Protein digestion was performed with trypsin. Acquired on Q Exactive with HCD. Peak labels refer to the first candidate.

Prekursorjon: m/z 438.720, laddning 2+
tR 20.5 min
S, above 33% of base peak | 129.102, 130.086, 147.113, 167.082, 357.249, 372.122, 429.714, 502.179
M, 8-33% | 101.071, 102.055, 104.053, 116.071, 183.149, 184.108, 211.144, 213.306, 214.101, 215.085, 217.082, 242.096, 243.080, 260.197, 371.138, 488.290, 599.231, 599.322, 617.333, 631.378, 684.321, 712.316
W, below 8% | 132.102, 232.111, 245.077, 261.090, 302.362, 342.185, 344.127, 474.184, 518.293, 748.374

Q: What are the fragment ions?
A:
mz,ion
147.113,y1 +K
260.197,y2 +I
357.249,y3 +P
488.290,y4 +M
617.333,y5 +E
748.374,y6 +M
129.102,y1-H2O
130.086,y1-NH3
599.322,y5-H2O
242.096,b2-H2O
243.080,b2-NH3
371.138,b3-H2O
372.122,b3-NH3
502.179,b4-H2O
599.231,b5-H2O
712.316,b6-H2O
101.071,a1
232.111,a2
429.714,parent-H2O++
183.149,PI-CO internal
211.144,PI internal
261.090,ME internal
342.185,MPI internal
102.055,E immonium
104.053,M immonium

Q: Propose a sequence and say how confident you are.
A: QMEMPIK 99%

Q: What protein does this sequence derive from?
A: DUF945 domain-containing protein (JBK99_07375, A0A4V4P5E0), residues 97 to 103; it is shared, with other genes numbering 4.